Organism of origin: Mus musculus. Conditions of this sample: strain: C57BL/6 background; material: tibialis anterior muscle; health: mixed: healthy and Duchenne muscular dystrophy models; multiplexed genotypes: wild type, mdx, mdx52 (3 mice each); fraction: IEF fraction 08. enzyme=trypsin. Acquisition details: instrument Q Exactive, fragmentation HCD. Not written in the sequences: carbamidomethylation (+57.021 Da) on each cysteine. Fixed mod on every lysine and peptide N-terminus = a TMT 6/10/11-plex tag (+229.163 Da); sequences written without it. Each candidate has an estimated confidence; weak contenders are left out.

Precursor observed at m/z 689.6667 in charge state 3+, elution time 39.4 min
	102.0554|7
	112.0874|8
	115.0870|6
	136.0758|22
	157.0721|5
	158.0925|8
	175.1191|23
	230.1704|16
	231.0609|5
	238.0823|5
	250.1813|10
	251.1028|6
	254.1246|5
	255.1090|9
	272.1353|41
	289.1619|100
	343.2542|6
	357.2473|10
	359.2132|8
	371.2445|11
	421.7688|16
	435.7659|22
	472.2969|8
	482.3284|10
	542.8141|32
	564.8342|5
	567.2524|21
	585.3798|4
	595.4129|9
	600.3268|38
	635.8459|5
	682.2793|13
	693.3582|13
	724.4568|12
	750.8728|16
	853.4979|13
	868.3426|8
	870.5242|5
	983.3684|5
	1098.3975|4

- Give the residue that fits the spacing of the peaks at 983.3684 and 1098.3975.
  The two peaks differ by 115.0291; this matches aspartate (D), residue mass 115.0269.

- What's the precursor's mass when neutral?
  It comes to 2065.978 Da, via (m/z − 1.00728) × 3.

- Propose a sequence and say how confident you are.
  IRLEEVDDADDYDNR [very strong, 99%]

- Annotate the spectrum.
  Imm-E = 102.0554 | Imm-R-NH3 = 112.0874 | Imm-Y = 136.0758 | y1-NH3 = 158.0925 | y1 = 175.1191 | tag ion = 230.1704 | internal DD = 231.0609 | b2²⁺ = 250.1813 | y2-NH3 = 272.1353 | y2 = 289.1619 | b1 = 343.2542 | b4²⁺ = 371.2445 | b5²⁺ = 435.7659 | b2-NH3 = 482.3284 | b7²⁺ = 542.8141 | y4 = 567.2524 | b3-NH3 = 595.4129 | b8²⁺ = 600.3268 | b9²⁺ = 635.8459 | y5 = 682.2793 | b10²⁺ = 693.3582 | b4-NH3 = 724.4568 | b11²⁺ = 750.8728 | b5-NH3 = 853.4979 | y7 = 868.3426 | b5 = 870.5242 | y8 = 983.3684 | y9 = 1098.3975